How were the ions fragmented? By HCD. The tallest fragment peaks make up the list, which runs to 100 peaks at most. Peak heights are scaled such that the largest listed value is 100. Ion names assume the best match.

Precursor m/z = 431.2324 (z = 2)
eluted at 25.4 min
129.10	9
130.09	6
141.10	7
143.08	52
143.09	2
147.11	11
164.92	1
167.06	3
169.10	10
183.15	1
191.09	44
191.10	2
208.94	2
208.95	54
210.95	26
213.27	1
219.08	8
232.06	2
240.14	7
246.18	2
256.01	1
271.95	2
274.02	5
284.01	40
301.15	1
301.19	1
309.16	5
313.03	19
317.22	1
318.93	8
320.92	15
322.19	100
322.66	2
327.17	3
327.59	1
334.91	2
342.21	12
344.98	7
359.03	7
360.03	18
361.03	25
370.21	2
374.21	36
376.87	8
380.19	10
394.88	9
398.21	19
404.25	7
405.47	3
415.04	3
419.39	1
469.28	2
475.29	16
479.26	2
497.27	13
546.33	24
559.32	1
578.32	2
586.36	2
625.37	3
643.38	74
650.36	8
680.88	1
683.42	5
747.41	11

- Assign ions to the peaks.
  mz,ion
147.11,y1 +K
246.18,y2 +V
317.22,y3 +A
404.25,y4 +S
475.29,y5 +A
546.33,y6 +A
643.38,y7 +P
322.19,y7^2
219.08,b2 +SM
129.10,y1-H2O
130.09,y1-NH3
625.37,y7-H2O
191.09,a2
240.14,int. PAA
327.17,int. PAAS
398.21,int. PAASA
497.27,int. PAASAV

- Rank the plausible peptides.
  * SMPAASAVK - firm

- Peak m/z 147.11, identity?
  m/z 147.11 is due to y1, that is, the last residue (K), charge 1+.

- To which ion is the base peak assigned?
  At m/z 322.19 the ion is y7^2, which denotes the last 7 residues (PAASAVK), charge 2+.